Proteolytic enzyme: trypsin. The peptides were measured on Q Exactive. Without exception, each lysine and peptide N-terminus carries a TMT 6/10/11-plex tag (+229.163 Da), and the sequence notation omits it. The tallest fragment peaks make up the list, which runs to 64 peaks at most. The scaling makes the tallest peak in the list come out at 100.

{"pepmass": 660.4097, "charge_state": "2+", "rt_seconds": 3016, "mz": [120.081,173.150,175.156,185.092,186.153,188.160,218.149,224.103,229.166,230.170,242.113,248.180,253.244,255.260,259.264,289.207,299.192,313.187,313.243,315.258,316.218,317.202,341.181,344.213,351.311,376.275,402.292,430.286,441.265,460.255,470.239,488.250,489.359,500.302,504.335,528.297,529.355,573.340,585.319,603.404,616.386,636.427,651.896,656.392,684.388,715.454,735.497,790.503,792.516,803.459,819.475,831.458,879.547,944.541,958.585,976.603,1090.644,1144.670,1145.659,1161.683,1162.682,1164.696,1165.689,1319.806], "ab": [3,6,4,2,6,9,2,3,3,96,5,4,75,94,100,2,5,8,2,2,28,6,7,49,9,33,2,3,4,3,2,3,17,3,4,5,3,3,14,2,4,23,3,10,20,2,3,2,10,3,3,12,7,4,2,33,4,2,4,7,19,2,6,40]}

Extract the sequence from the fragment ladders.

The neutral mass is 1318.805 Da for the 2+ precursor at m/z 660.4097.

Take water plus a proton (19.018) as the start and read the y series from the C-terminus:
y1 376.275: +357.257 = K(+229.16)
y2 489.359: +113.084 = L/I
y3 636.427: +147.068 = F
y4 735.497: +99.070 = V
y5 792.516: +57.019 = G
y6 879.547: +87.031 = S
y7 976.603: +97.056 = P
From the last y ion to the whole peptide (MH+): 343.21 = N with the terminal +229.16

For the b series, read from the N-terminus and start from a proton (1.007):
b1 344.213: +343.206 = N with the terminal +229.16
b2 441.265: +97.052 = P
b3 528.297: +87.032 = S
b4 585.319: +57.022 = G
b5 684.388: +99.069 = V
b6 831.458: +147.070 = F
b7 944.541: +113.083 = L/I
Subtract the last b ion from the whole peptide (MH+, less water): 357.26 = K(+229.16)

The matched peptide reads NPSGVFLK and has a calculated mass of 1318.801 Da. These steps cannot tell L from I.

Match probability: 0.99
Ion assignments: [(120.08, "imm(F)"), (224.10, "int PSG-H2O"), (230.17, "intact tag"), (242.11, "int PSG"), (316.22, "a1"), (341.18, "int PSGV"), (344.21, "b1"), (376.28, "y1"), (441.27, "b2"), (488.25, "int PSGVF"), (489.36, "y2"), (500.30, "a3"), (528.30, "b3"), (585.32, "b4"), (636.43, "y3"), (651.90, "precursor-NH3++"), (656.39, "a5"), (684.39, "b5"), (735.50, "y4"), (792.52, "y5"), (803.46, "a6"), (831.46, "b6"), (879.55, "y6"), (944.54, "b7"), (958.59, "y7-H2O"), (976.60, "y7"), (1319.81, "precursor")]
Probably co-isolated: SIVSVVQK [z=2] - b2 430.29, y2 504.34, b3 529.36, y3 603.40, b4 616.39, b5 715.45